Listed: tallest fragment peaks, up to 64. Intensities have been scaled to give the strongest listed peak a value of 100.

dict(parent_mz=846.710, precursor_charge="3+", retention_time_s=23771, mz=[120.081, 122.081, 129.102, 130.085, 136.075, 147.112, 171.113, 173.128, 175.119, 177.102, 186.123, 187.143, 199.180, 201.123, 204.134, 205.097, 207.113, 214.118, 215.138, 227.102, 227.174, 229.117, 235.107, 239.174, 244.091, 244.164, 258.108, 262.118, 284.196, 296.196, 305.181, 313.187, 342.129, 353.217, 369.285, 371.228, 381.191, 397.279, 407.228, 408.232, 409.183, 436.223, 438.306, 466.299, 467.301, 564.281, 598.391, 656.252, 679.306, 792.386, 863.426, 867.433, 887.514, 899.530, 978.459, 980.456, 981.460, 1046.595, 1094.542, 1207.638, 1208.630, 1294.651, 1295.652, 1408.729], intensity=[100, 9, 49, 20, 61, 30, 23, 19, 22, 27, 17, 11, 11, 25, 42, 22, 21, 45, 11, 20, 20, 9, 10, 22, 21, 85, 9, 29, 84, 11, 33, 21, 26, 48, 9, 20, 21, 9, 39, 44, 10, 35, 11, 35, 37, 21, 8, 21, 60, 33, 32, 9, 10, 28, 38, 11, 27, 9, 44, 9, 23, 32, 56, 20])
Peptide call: GFGFVSFYDPEDAQDAIDQMTGK, 99%
Modified residues: none | Calculated monoisotopic mass: 2537.1057 Da | Matched intensity: 41% | Backbone bonds with an ion: 12 of 22 | Protein: RRM domain-containing protein (TRIADDRAFT_51418, B3RIY8) | Position in protein: 56-78
Explained peaks:
147.112 y1 +K
204.134 y2 +G
305.181 y3 +T
436.223 y4 +M
564.281 y5 +Q
679.306 y6 +D
792.386 y7 +I
863.426 y8 +A
978.459 y9 +D
205.097 b2 +GF
262.118 b3 +G
409.183 b4 +F
129.102 y1-H2O
130.085 y1-NH3
186.123 y2-H2O
177.102 a2
381.191 a4
342.129 int DPE
656.252 int PEDAQD
120.081 imm F
136.075 imm Y
Likely interfering peptide: LGILSILDEESIYPK, 2+, precursor 845.47. Ions: b2 171.113, y2 244.164, b3 284.196, b4 397.279, y3 407.228, y8 980.456

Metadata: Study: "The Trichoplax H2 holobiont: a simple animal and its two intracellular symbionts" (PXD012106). Sample source (organism): Trichoplax sp. H2. Sample details: material: whole animals. The peptides come from proteins digested with trypsin. Instrument: Q Exactive; fragmentation: HCD.